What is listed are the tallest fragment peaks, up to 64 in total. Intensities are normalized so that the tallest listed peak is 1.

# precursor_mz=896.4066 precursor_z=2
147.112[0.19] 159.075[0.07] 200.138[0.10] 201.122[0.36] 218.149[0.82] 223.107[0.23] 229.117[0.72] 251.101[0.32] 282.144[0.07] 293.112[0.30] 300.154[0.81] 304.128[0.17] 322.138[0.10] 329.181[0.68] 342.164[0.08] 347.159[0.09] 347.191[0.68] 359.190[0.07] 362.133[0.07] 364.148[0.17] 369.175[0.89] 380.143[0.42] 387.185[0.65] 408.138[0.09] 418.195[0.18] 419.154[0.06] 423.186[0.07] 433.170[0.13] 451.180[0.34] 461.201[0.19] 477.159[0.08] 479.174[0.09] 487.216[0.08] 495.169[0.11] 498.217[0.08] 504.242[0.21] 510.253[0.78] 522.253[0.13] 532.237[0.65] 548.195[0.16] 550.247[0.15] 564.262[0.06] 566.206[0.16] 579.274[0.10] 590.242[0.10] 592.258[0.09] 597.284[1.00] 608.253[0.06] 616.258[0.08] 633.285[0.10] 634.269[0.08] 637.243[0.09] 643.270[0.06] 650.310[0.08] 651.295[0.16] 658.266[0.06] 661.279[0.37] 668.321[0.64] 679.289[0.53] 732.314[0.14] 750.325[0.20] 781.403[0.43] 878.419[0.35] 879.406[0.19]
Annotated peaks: y1 = 147.112 | b6 = 658.266 | b13-NH3++ = 750.325
Candidates, best first:
1) (pyro)-QHSHNAHFLADQFEK - weak, 60%

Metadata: The sample was taken from Flavobacterium johnsoniae UW101. Sample details: strain: UW101; material: soluble fraction; extract: SDS-PAGE gel bands, trypsin digest. Proteolysis was carried out with trypsin. Mass spectrometer: Orbitrap Fusion Lumos.